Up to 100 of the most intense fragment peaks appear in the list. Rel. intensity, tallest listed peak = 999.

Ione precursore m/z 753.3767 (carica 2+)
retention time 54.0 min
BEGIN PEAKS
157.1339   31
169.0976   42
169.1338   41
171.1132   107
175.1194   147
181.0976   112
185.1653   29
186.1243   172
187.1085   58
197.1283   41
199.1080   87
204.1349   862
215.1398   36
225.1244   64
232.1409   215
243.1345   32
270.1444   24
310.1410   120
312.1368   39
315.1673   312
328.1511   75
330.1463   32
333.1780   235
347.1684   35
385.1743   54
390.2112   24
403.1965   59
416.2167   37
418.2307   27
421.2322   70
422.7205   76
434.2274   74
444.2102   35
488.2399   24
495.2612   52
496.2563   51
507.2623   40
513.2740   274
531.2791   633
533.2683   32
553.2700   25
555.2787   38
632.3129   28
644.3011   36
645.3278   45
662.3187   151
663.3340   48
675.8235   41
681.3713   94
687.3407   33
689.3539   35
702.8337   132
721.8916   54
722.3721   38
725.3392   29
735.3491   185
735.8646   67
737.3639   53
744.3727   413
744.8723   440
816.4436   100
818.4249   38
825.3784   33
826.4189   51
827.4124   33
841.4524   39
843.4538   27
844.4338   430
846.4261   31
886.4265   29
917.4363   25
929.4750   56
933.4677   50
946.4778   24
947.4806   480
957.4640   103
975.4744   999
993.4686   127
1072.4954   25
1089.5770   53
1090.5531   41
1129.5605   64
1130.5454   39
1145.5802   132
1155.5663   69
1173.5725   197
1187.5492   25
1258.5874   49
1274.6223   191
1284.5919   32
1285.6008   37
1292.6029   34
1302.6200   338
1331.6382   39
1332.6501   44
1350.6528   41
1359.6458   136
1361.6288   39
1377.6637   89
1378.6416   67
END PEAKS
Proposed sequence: (ac)-LSNRPAYMPTEGK - highly likely, 85%
Elemental formula: C65H104N18O21S
Intensity explained: 76%
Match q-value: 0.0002
Annotation: int PA at 169.0976 | int PT-28 at 171.1132 | int PT-18 at 181.0976 | y2-18 at 186.1243 | y2-17 at 187.1085 | int PT at 199.1080 | y2 at 204.1349 | a2 at 215.1398 | b2-18 at 225.1244 | b2 at 243.1345 | int PTE-18 at 310.1410 | int MPT-18 at 312.1368 | y3-18 at 315.1673 | int PTE at 328.1511 | int MPT at 330.1463 | y3 at 333.1780 | int PTEG at 385.1743 | y4-18 at 416.2167 | b7(2+) at 422.7205 | y4 at 434.2274 | b8(2+) at 488.2399 | b4-17 at 496.2563 | b4 at 513.2740 | y5 at 531.2791 | y11(2+) at 632.3129 | y6 at 662.3187 | y12(2+) at 675.8235 | b6 at 681.3713 | p-18(2+) at 744.3727 | p-18(2+) isotope at 744.8723 | a7 at 816.4436 | y7 at 825.3784 | b7-18 at 826.4189 | b7-17 at 827.4124 | b7 at 844.4338 | a8 at 947.4806 | b8-18 at 957.4640 | b8 at 975.4744 | y9 at 993.4686 | a10 at 1145.5802 | b10-18 at 1155.5663 | b10 at 1173.5725 | a11 at 1274.6223 | b11-17 at 1285.6008 | b11 at 1302.6200 | a12 at 1331.6382 | y12-18 at 1332.6501 | y12 at 1350.6528 | b12 at 1359.6458

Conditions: Source species: Bombyx mori. Digestion: trypsin. Spectra were acquired by HCD fragmentation; the instrument was Orbitrap Exploris 480.